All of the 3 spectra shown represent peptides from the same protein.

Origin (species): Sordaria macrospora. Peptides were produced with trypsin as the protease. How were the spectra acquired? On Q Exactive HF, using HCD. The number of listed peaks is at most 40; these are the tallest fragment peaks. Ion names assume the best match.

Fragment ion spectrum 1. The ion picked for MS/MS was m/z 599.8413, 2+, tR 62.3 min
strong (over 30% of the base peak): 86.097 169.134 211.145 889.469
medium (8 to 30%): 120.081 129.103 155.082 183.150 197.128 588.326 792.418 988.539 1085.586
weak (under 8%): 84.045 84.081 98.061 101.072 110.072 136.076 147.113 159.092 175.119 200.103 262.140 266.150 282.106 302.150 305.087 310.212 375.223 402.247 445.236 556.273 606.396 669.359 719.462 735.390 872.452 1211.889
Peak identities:
* 889.47 = y8
* 211.15 = b2
* 86.10 = immonium L/I
* 169.13 = internal PV-CO
* 183.15 = a2
* 120.08 = immonium F
* 197.13 = internal PV
* 792.42 = y7
* 988.54 = y9
* 588.33 = y5
* 155.08 = internal PG
* 1085.59 = y10
* 402.25 = y4
* 445.24 = y8++
* 310.21 = b3
* 159.09 = immonium W
* 735.39 = y6
* 302.15 = internal PGF
* 175.12 = y1
* 872.45 = y8-NH3
Proposed peptides:
#1 IPVPGFWGGLR - 0.99

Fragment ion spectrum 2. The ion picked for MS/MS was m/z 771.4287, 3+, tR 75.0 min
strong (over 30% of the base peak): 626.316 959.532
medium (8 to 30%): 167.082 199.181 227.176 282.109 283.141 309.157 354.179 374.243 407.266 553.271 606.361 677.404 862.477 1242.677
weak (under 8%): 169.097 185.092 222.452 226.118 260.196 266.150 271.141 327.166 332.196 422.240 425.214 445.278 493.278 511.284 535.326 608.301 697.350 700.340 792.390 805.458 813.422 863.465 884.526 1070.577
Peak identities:
* 959.53 = y9
* 199.18 = a2
* 227.18 = b2
* 862.48 = y8
* 374.24 = b3
* 283.14 = internal PGQ
* 1242.68 = y12
* 167.08 = internal PS-H2O
* 677.40 = y6
* 553.27 = internal PGQAAQ
* 606.36 = y5
* 354.18 = internal PGQA
* 407.27 = y3
* 185.09 = internal PS
* 327.17 = internal PAGT
* 445.28 = b4
* 511.28 = internal PAGTLA
* 535.33 = y4
* 332.20 = internal IFA
* 425.21 = internal PGQAA
* 1070.58 = b11
* 813.42 = y16-NH3++
* 226.12 = internal PAG
* 805.46 = y7
* 260.20 = y2
* 169.10 = internal AP
* 884.53 = b9
* 271.14 = internal QAA
Proposed peptides:
#1 LIFAPAGTLADPSVPGQAAQFLK - 0.99

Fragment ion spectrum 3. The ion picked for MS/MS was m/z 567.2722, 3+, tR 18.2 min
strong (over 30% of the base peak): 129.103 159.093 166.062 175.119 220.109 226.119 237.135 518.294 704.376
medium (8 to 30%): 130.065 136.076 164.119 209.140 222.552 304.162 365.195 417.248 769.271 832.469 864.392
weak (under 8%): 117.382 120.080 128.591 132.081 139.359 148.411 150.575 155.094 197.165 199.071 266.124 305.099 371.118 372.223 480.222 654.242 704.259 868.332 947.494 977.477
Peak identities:
* 704.38 = y5
* 518.29 = y4
* 237.14 = b2
* 175.12 = y1
* 159.09 = immonium W
* 417.25 = y3
* 832.47 = y6
* 209.14 = a2
* 365.20 = b3
* 304.16 = y2
* 266.12 = internal HQ
* 480.22 = b4
* 947.49 = y7
Proposed peptides:
#1 VHQDGSEDKWTLER - 0.99

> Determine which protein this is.
pyridoxal 5'-phosphate synthase (SMACR_00947, A0A8S8ZPP2).

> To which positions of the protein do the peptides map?
LIFAPAGTLADPSVPGQAAQFLK (44-66), IPVPGFWGGLR (246-256), VHQDGSEDKWTLER (281-294).

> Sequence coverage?
Sequence coverage: 48/297 residues, 16%.